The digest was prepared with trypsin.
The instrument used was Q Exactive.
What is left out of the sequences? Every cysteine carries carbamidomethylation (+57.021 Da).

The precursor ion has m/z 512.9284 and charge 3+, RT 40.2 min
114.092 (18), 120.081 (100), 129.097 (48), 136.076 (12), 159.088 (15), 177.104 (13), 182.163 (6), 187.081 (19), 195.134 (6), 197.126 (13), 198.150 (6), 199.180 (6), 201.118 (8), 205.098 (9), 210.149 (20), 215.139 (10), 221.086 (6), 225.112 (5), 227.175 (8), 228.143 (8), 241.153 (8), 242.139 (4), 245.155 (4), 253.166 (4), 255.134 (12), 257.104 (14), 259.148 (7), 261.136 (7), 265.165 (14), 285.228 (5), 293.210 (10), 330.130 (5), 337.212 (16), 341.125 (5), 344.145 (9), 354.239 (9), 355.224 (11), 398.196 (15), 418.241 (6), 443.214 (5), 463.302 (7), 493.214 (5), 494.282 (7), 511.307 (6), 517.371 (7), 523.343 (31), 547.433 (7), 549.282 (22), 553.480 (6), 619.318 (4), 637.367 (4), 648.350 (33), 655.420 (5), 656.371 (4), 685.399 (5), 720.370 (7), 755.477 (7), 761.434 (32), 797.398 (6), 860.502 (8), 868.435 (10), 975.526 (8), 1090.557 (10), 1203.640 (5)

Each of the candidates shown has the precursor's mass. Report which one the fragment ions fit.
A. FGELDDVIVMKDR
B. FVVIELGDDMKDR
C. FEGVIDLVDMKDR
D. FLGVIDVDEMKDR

A.

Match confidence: high
Annotation: {"120.081": "immonium F", "648.350": "y5", "761.434": "y6", "549.282": "y4", "177.104": "a2", "1090.557": "y9", "205.098": "b2", "344.145": "internal-LDD", "975.526": "y8", "860.502": "y7", "418.241": "y3", "330.130": "internal-DDV", "1203.640": "y10", "443.214": "internal-LDDV"}